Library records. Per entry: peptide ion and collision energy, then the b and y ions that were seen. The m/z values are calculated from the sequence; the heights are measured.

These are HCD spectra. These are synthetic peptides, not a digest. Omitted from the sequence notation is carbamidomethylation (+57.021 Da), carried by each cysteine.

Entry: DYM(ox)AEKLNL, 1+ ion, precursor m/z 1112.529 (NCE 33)
246.145 <7> y2
279.098 <18> b2
359.229 <4> y3
426.133 <100> b3
487.324 <56> y4
497.170 <57> b4
616.366 <14> y5
626.213 <41> b5
687.404 <9> y6
754.308 <5> b6
834.439 <3> y7
867.392 <35> b7
981.435 <11> b8
997.502 <2> y8

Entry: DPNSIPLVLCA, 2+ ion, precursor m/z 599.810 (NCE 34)
213.087 <6> b2
250.086 <100> y2
327.130 <4> b3
363.170 <19> y3
414.162 <26> b4
527.246 <30> b5
624.299 <5> b6
672.375 <10> y6
737.383 <17> b7
836.451 <27> b8
949.535 <5> b9

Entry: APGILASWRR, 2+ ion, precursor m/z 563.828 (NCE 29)
169.097 <14> b2
175.119 <100> y1
226.119 <24> b3
331.220 <3> y2
339.203 <28> b4
394.730 <9> y6 2+
452.287 <15> b5
479.783 <26> y8 2+
523.324 <5> b6
528.309 <90> y9 2+
604.331 <10> y4
675.369 <22> y5
788.453 <32> y6
952.536 <36> b9
958.558 <10> y8